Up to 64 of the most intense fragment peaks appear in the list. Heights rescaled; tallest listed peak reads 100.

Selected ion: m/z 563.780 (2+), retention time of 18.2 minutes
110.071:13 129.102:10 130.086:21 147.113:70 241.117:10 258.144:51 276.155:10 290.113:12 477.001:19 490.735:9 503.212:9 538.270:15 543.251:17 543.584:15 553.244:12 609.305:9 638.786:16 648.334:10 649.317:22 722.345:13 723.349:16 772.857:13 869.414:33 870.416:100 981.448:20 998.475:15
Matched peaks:
  129.102 y_1-H2O
  130.086 y_1-NH3
  147.113 y_1
  241.117 b_2-NH3
  258.144 b_2
  276.155 y_2
  722.345 y_6
  869.414 y_7
First choice: KQ[Deamidated]FNANFEK
Estimated confidence: very high
Alternative assignments: none close
Modifications: deamidation on Q2
Formula: C51H75N13O16
Share of listed intensity explained: 39%
Protein: Periplasmic chaperone Spy (spy, Q8XDZ4)
Location: 136-144
Taxon: Escherichia coli
Observed mass: 1125.545 Da
Residues the ladder does not order: K1-Q2, N4-F7

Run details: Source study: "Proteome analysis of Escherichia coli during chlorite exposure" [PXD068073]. Species sampled: Escherichia coli. The protease used was trypsin. Instrument used: Orbitrap Astral.